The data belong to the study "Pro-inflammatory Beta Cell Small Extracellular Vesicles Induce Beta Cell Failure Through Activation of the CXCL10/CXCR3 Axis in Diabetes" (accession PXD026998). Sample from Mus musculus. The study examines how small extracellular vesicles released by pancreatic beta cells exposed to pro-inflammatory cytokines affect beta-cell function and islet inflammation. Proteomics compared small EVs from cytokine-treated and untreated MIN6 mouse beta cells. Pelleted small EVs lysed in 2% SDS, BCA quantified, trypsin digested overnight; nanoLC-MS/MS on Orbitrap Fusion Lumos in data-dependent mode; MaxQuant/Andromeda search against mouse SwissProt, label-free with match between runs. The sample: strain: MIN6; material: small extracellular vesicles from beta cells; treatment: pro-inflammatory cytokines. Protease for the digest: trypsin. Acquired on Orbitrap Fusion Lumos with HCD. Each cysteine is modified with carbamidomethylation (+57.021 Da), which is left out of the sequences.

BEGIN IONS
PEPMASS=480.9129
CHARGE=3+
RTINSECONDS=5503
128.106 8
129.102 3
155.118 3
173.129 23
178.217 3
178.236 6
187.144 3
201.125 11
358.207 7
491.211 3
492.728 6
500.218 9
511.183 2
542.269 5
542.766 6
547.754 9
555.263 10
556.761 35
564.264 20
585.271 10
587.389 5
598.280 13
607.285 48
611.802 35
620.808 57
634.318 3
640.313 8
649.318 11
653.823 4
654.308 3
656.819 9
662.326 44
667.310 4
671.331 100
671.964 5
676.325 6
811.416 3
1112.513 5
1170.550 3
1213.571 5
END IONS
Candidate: no reliable match